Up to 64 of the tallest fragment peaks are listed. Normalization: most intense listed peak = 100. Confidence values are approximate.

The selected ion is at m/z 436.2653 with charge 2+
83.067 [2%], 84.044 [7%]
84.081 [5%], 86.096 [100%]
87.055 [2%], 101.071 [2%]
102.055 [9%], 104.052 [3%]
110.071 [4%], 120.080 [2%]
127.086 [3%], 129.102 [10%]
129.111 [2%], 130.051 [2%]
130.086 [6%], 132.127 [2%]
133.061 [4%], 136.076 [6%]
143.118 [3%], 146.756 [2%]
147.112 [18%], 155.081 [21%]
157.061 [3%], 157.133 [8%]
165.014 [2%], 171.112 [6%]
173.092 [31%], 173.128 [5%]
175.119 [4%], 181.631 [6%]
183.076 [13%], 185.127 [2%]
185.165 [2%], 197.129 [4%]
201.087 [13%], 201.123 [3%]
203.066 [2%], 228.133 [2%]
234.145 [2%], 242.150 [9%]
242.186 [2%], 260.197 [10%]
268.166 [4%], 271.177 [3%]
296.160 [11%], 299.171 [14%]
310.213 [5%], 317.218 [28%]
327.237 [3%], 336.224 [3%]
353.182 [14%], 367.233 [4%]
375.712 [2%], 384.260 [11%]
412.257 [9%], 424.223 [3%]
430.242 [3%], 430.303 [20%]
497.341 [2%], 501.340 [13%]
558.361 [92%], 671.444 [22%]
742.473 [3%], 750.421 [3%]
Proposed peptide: EALGALGLK
Chance of being right: 99%
Mods: none
Theoretical neutral mass: 870.5175 Da
Precursor error: -1.6 ppm
Share of listed intensity explained: 77%
Bonds covered: 7 of 8
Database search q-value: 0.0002
Residues whose order the peaks leave open: E1-A2
Fragment ions: immonium E-H2O at 84.04 | immonium K-NH3 at 84.08 | immonium L/I at 86.10 | a1 at 102.06 | y1-H2O at 129.10 | y1-NH3 at 130.09 | int(LG-CO) at 143.12 | y1 at 147.11 | int(AL-CO) at 157.13 | int(LG) at 171.11 | a2 at 173.09 | b2-H2O at 183.08 | int(AL) at 185.13 | b2 at 201.09 | int(ALG) at 242.15 | y2-H2O at 242.19 | y2 at 260.20 | b3-H2O at 296.16 | int(GALG) at 299.17 | y3 at 317.22 | y7 2+ at 336.22 | b4-H2O at 353.18 | b5-H2O at 424.22 | y4 at 430.30 | y5 at 501.34 | y6 at 558.36 | y7 at 671.44

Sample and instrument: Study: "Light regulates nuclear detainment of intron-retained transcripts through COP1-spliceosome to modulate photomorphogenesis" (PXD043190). In terms of species, the sample is from Arabidopsis thaliana. The sample: genotype: DCS3 overexpression (HA tag); treatment: immunoprecipitation bait DCS3 (HA tag). Enzyme: trypsin. Acquisition: HCD on Orbitrap Fusion.